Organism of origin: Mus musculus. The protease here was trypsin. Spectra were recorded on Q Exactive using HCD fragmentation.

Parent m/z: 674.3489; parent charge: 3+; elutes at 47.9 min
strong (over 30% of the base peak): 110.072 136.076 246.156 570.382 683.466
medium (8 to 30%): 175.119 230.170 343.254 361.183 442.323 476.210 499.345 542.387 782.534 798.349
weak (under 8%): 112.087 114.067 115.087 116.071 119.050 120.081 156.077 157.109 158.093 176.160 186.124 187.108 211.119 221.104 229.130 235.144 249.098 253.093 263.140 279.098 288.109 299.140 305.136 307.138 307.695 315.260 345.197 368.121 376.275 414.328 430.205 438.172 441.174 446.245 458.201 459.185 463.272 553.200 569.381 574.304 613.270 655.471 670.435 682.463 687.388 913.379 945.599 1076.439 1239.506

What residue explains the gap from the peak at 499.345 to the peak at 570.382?
Observed difference: 71.037. Matching residue: alanine (A). Residue mass: 71.037.

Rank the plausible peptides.
[TMT6plex]-LVGAIVYYDGQHN[Deamidated]DAR (near certain)

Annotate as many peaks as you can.
110.072 imm H | 112.087 imm R-NH3 | 136.076 imm Y | 157.109 y1-H2O | 158.093 y1-NH3 | 175.119 y1 | 229.130 y2-NH3 | 230.170 cleaved tag | 235.144 internal-VY-CO | 246.156 y2 | 253.093 internal-HN[Deamidated] | 263.140 internal-VY | 279.098 internal-YD | 307.138 y5++ | 315.260 a1 | 343.254 b1 | 361.183 y3 | 368.121 internal-HN[Deamidated]D | 414.328 a2 | 438.172 internal-DGQH | 442.323 b2 | 458.201 y4-H2O | 459.185 y4-NH3 | 476.210 y4 | 499.345 b3 | 542.387 a4 | 570.382 b4 | 613.270 y5 | 655.471 a5 | 683.466 b5 | 782.534 b6 | 798.349 y7 | 913.379 y8 | 945.599 b7 | 1076.439 y9 | 1239.506 y10